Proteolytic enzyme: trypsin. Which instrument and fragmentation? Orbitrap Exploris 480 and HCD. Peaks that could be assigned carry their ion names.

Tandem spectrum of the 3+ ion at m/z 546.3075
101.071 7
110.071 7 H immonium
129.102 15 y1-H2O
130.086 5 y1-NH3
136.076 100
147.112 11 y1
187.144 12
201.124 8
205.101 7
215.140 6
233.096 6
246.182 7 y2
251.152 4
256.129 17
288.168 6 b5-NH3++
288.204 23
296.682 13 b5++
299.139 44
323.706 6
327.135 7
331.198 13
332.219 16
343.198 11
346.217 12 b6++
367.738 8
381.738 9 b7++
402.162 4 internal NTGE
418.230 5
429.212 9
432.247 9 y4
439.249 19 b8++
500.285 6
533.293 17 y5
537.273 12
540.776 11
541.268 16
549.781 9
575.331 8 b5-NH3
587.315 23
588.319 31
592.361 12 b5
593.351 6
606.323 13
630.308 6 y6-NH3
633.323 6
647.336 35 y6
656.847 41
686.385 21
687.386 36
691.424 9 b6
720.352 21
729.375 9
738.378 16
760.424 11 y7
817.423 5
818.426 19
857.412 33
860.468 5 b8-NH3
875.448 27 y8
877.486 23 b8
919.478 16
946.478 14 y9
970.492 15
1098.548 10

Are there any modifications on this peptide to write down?
No reportable modification.

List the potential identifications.
KVHINVADINTGEVK [firm, 99%]
Probably co-isolated: YYTIQIHSSQSPSK/3 at m/z 546.94, with b2 327.135, y3 331.198, y4 418.230, b4 541.268, y6 633.323, y7 720.352, y8 857.412, y9 970.492